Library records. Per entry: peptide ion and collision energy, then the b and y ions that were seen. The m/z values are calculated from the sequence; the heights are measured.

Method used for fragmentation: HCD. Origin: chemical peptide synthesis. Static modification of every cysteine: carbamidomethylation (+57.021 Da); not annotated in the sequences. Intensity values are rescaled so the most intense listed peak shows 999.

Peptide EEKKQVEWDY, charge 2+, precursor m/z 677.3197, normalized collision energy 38
182.081	999	y(1)
259.092	90	b(2)
297.108	629	y(2)
322.174	10	b(5)^2
387.187	70	b(3)
483.187	50	y(3)
515.282	180	b(4)
548.277	20	y(8)^2
586.783	30	b(9)^2
643.341	270	b(5)
742.409	170	b(6)
871.452	120	b(7)
967.452	30	y(7)
1057.531	20	b(8)
1095.547	30	y(8)
1172.558	20	b(9)

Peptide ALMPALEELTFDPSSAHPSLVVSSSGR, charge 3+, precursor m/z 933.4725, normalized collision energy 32
175.119	40	y(1)
185.128	330	b(2)
316.169	40	b(3)
319.172	20	y(3)
406.204	30	y(4)
413.222	50	b(4)
484.259	50	b(5)
493.237	90	y(5)
494.775	40	y(10)^2
563.304	60	y(11)^2
592.305	140	y(6)
597.343	30	b(6)
642.339	50	y(13)^2
685.855	30	y(14)^2
691.373	90	y(7)
726.385	30	b(7)
734.381	899	y(15)^2
791.895	180	y(16)^2
804.457	30	y(8)
855.428	20	b(8)
865.429	240	y(17)^2
891.489	50	y(9)
915.953	360	y(18)^2
972.495	230	y(19)^2
988.542	999	y(10)
1037.016	140	y(20)^2
1101.537	170	y(21)^2
1125.601	170	y(11)
1158.079	90	y(22)^2
1193.598	40	y(23)^2
1196.638	50	y(12)
1242.124	160	y(24)^2
1283.670	50	y(13)
1307.645	20	y(25)^2
1370.702	40	y(14)
1467.755	360	y(15)
1582.782	70	y(16)
1729.850	40	y(17)
1830.898	20	y(18)

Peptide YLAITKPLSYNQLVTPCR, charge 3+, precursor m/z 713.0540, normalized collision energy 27
175.119	40	y(1)
216.605	20	y(3)^2
267.129	20	y(4)^2
277.155	589	b(2)
348.192	390	b(3)
432.202	350	y(3)
437.234	20	y(7)^2
461.276	80	b(4)
494.256	20	y(8)^2
533.250	649	y(4)
562.324	50	b(5)
632.318	999	y(5)
632.850	50	b(11)^2
690.419	20	b(6)
696.880	240	b(12)^2
724.372	110	y(12)^2
745.403	460	y(6)
753.422	60	b(13)^2
788.419	110	y(13)^2
838.943	260	y(14)^2
873.461	120	y(7)
895.485	150	y(15)^2
900.555	20	b(8)
931.004	719	y(16)^2
987.504	60	y(8)
987.587	30	b(9)
1150.651	30	b(10)
1237.599	30	y(10)
1264.694	70	b(11)
1392.752	50	b(12)
1447.736	180	y(12)

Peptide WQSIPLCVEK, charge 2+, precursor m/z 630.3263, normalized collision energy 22
147.113	33	y(1)
276.155	33	y(2)
315.145	916	b(2)
373.199	33	y(6)^2
375.224	17	y(3)
402.177	150	b(3)
515.261	100	b(4)
535.254	33	y(4)
537.287	50	y(9)^2
745.391	816	y(6)
858.475	117	y(7)
945.507	999	y(8)
1073.566	50	y(9)

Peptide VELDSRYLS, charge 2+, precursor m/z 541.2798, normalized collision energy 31
106.050	40	y(1)
219.134	30	y(2)
229.118	549	b(2)
342.202	20	b(3)
350.685	30	b(6)^2
538.298	30	y(4)
625.330	549	y(5)
700.362	40	b(6)
740.357	440	y(6)
853.441	999	y(7)
863.426	90	b(7)
976.510	20	b(8)
982.484	330	y(8)

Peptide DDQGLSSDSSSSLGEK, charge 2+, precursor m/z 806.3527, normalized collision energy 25
147.113	40	y(1)
231.061	50	b(2)
276.155	10	y(2)
333.177	140	y(3)
359.120	90	b(3)
416.141	320	b(4)
446.261	40	y(4)
529.225	200	b(5)
533.293	40	y(5)
616.257	60	b(6)
620.325	40	y(6)
691.326	110	y(14)^2
703.289	20	b(7)
707.357	60	y(7)
794.389	110	y(8)
818.316	20	b(8)
905.348	10	b(9)
909.416	150	y(9)
996.448	330	y(10)
1083.480	999	y(11)
1196.564	130	y(12)
1253.586	320	y(13)
1279.528	10	b(13)

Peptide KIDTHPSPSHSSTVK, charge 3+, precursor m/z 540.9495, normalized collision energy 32
147.113	333	y(1)
242.186	111	b(2)
246.181	28	y(2)
298.164	55	b(5)^2
329.680	69	y(6)^2
357.213	111	b(3)
373.196	55	y(7)^2
390.206	361	b(7)^2
421.722	707	y(8)^2
434.261	55	y(4)
465.238	83	y(9)^2
513.764	486	y(10)^2
521.293	153	y(5)
582.294	97	y(11)^2
594.294	55	b(11)^2
595.320	707	b(5)
632.818	139	y(12)^2
658.352	97	y(6)
690.331	555	y(13)^2
737.868	166	b(14)^2
745.384	139	y(7)
746.873	513	y(14)^2
779.405	55	b(7)
842.437	999	y(8)
929.469	180	y(9)
1026.521	486	y(10)

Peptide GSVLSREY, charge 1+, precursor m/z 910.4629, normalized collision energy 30
244.129	619	b(3)
311.124	140	y(2)
357.213	390	b(4)
444.245	250	b(5)
467.225	200	y(3)
554.257	180	y(4)
600.346	999	b(6)
729.389	639	b(7)

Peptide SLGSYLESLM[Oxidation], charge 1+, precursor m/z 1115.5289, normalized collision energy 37
166.053	999	y(1)
201.123	480	b(2)
258.145	300	b(3)
279.137	380	y(2)
345.177	190	b(4)
366.169	90	y(3)
495.212	20	y(4)
508.240	110	b(5)
608.296	20	y(5)
621.324	40	b(6)
750.367	10	b(7)

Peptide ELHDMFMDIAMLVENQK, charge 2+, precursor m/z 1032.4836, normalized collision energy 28
147.113	40	y(1)
275.171	80	y(2)
380.193	440	b(3)
389.214	290	y(3)
495.220	390	b(4)
518.257	450	y(4)
602.262	60	b(10)^2
617.325	350	y(5)
626.260	390	b(5)
667.783	40	b(11)^2
724.325	30	b(12)^2
730.409	290	y(6)
773.329	370	b(6)
773.859	10	b(13)^2
861.450	290	y(7)
904.369	180	b(7)
911.420	999	y(15)^2
932.487	410	y(8)
959.431	40	b(16)^2
967.962	130	y(16)^2
1019.396	260	b(8)
1045.571	240	y(9)
1132.480	230	b(9)
1160.598	290	y(10)
1203.517	240	b(10)
1291.638	360	y(11)
1334.558	160	b(11)
1438.707	310	y(12)
1447.642	130	b(12)
1546.710	80	b(13)
1569.747	130	y(13)
1675.753	30	b(14)
1684.774	100	y(14)

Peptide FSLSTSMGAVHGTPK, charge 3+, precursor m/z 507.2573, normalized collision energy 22
235.108	350	b(2)
244.166	60	y(2)
270.150	20	y(5)^2
348.192	20	b(3)
383.714	20	y(8)^2
402.235	30	y(4)
435.224	40	b(4)
449.234	40	y(9)^2
492.750	160	y(10)^2
539.294	50	y(5)
543.274	320	y(11)^2
586.790	829	y(12)^2
638.362	50	y(6)
643.332	999	y(13)^2
686.848	500	y(14)^2
709.399	20	y(7)
766.421	110	y(8)
897.461	40	y(9)
984.493	30	y(10)
1085.541	20	y(11)

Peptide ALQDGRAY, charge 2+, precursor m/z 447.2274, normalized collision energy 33
182.081	270	y(1)
185.128	170	b(2)
253.118	70	y(2)
291.138	10	y(5)^2
313.187	20	b(3)
355.167	30	y(6)^2
409.219	30	y(3)
466.241	639	y(4)
581.268	739	y(5)
641.337	30	b(6)
709.326	999	y(6)
712.374	10	b(7)
822.410	30	y(7)

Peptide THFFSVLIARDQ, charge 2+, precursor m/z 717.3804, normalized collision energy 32
147.076	40	y(1)
239.114	959	b(2)
386.182	519	b(3)
418.204	40	y(3)
489.242	120	y(4)
533.251	70	b(4)
602.326	110	y(5)
620.283	30	b(5)
644.346	10	b(11)^2
666.857	110	y(11)^2
715.410	220	y(6)
719.351	40	b(6)
814.478	130	y(7)
832.435	30	b(7)
901.510	380	y(8)
945.519	10	b(8)
1048.579	659	y(9)
1195.647	999	y(10)